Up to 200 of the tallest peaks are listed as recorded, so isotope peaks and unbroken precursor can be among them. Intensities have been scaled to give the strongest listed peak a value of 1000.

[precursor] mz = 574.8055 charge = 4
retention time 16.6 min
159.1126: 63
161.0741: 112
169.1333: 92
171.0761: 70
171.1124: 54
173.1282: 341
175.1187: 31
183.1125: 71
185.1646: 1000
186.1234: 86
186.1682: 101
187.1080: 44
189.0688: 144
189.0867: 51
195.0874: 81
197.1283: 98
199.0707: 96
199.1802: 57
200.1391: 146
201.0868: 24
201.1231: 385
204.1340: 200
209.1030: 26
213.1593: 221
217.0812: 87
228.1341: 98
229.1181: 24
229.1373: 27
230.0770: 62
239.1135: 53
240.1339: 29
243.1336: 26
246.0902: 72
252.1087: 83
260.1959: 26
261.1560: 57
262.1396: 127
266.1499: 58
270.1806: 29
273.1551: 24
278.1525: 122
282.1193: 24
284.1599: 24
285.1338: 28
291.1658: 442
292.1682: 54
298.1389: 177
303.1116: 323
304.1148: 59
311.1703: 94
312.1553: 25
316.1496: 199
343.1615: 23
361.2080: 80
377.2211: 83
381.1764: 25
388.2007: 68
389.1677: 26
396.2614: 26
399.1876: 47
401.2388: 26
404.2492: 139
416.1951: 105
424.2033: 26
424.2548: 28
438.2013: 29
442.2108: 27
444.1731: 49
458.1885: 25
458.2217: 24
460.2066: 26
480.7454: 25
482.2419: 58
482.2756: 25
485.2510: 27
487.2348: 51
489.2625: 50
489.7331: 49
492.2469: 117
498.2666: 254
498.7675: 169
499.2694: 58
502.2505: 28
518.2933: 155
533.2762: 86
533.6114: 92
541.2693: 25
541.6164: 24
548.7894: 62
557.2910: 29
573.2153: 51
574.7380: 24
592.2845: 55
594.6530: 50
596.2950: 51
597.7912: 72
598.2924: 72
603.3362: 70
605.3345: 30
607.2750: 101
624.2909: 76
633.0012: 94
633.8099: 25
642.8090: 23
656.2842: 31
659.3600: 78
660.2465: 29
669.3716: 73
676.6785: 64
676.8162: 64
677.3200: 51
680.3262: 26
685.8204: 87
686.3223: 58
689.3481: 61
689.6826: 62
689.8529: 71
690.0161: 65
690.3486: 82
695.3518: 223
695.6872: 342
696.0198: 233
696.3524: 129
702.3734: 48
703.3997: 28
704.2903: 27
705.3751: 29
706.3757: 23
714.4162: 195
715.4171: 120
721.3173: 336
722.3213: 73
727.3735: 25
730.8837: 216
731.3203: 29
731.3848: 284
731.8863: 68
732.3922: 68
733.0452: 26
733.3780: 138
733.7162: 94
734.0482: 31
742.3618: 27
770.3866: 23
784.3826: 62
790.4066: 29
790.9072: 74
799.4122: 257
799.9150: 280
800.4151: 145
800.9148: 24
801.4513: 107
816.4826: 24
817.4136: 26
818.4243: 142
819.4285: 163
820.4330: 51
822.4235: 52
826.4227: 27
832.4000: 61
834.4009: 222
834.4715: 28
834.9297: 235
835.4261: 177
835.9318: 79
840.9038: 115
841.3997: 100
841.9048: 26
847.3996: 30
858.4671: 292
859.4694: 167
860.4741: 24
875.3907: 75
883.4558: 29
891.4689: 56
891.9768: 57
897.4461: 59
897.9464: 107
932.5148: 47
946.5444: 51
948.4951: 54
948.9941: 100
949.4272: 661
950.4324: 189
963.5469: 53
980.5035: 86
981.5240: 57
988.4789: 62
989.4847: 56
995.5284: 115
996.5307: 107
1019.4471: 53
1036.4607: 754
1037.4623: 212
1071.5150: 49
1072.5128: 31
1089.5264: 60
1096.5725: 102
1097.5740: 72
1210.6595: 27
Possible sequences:
* VLGMNLAHGGHLTHGSPVNISGK 0.99
Formula: C99H162N32O29S
Error: +1.0 ppm
Explained intensity: 45%
Bonds covered: 19 of 22
Fragment ions: 204.1340 -> y2 | 291.1658 -> y3 | 404.2492 -> y4 | 518.2933 -> y5 | 714.4162 -> y7 | 801.4513 -> y8 | 858.4671 -> y9 | 995.5284 -> y10 | 498.2666 -> y10²⁺ | 1096.5725 -> y11 | 548.7894 -> y11²⁺ | 605.3345 -> y12²⁺ | 702.3734 -> y14²⁺ | 730.8837 -> y15²⁺ | 799.4122 -> y16²⁺ | 533.2762 -> y16³⁺ | 834.9297 -> y17²⁺ | 891.4689 -> y18²⁺ | 594.6530 -> y18³⁺ | 948.4951 -> y19²⁺ | 695.3518 -> y21³⁺ | 733.0452 -> y22³⁺ | 213.1593 -> b2 | 270.1806 -> b3 | 186.1234 -> y2-H2O | 187.1080 -> y2-NH3 | 273.1551 -> y3-H2O | 489.2625 -> y10-H2O²⁺ | 790.4066 -> y16-H2O²⁺ | 826.4227 -> y17-NH3²⁺ | 185.1646 -> a2 | 252.1087 -> internal-HGG | 266.1499 -> internal-SPV-H2O | 282.1193 -> internal-HGS | 284.1599 -> internal-SPV | 303.1116 -> internal-GMN | 311.1703 -> internal-PVN | 389.1677 -> internal-HGGH | 416.1951 -> internal-LGMN | 424.2548 -> internal-PVNI | 186.1682 -> a2+i | 292.1682 -> y3+i | 304.1148 -> internal-GMN+i | 498.7675 -> y10²⁺+i | 499.2694 -> y10²⁺+2i | 533.6114 -> y16³⁺+i | 695.6872 -> y21³⁺+i | 696.0198 -> y21³⁺+2i | 696.3524 -> y21³⁺+3i | 715.4171 -> y7+i | 731.3848 -> y15²⁺+i | 731.8863 -> y15²⁺+2i | 732.3922 -> y15²⁺+3i | 799.9150 -> y16²⁺+i | 800.4151 -> y16²⁺+2i | 800.9148 -> y16²⁺+3i | 835.4261 -> y17²⁺+i | 835.9318 -> y17²⁺+2i | 859.4694 -> y9+i | 860.4741 -> y9+2i | 891.9768 -> y18²⁺+i | 948.9941 -> y19²⁺+i | 996.5307 -> y10+i | 1097.5740 -> y11+i
Another precursor seems to contribute: LSDLNDDVMK, 2+, precursor 575.28. Ions: 201.1231 -> b2 | 278.1525 -> y2 | 316.1496 -> b3 | 377.2211 -> y3 | 492.2469 -> y4 | 607.2750 -> y5 | 721.3173 -> y6 | 834.4009 -> y7 | 949.4272 -> y8 | 1036.4607 -> y9

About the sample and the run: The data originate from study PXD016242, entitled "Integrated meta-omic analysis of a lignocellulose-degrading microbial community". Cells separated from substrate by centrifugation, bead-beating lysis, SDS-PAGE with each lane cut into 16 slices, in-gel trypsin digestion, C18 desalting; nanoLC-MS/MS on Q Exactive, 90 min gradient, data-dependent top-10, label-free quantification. Recorded for this sample: organism: SEM1b microbial consortium (Ruminiclostridium thermocellum, Coprothermobacter proteolyticus, Methanothermobacter thermautotrophicus and others); material: cells from culture; medium: spruce cellulose medium; time: 13 h. The proteins underwent trypsin digestion. Precursors were fragmented using HCD; instrument: Q Exactive.